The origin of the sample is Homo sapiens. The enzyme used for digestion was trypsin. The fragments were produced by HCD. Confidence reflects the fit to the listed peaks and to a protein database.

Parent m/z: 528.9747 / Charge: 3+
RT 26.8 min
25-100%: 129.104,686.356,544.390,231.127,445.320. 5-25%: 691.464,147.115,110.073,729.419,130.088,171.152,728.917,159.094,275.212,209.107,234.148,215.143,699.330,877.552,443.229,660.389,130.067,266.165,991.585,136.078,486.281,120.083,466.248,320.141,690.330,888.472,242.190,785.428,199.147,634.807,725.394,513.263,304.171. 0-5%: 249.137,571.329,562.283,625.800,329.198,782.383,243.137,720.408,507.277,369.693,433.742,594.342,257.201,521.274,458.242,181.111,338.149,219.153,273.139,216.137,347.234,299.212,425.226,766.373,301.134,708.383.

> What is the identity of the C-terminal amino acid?
Lysine [K].

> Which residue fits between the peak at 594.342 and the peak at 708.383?
The peaks are 114.041 apart, matching asparagine (N) with residue mass 114.043.

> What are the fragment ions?
y1+: 147.12
y2+: 275.21
y4+: 445.32
y5+: 544.39
y6+: 691.46
y8+: 991.59
y11++: 660.39
y12++: 728.92
y12+++: 486.28
b2+: 266.17
b4+: 466.25
b5+: 594.34
b6+: 708.38
b8++: 521.27
y1-H2O+: 129.10
y1-NH3+: 130.09
y2-H2O+: 257.20
y12-NH3++: 720.41
b2-NH3+: 249.14
internal GLK: 299.21
internal FVG: 304.17
internal HAE-H2O: 320.14
internal HAE: 338.15
internal AEKN: 443.23
immonium H: 110.07
immonium F: 120.08
immonium W: 159.09
y12++ isotope: 729.42

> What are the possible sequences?
KHAEKNWFVGLKK, 99%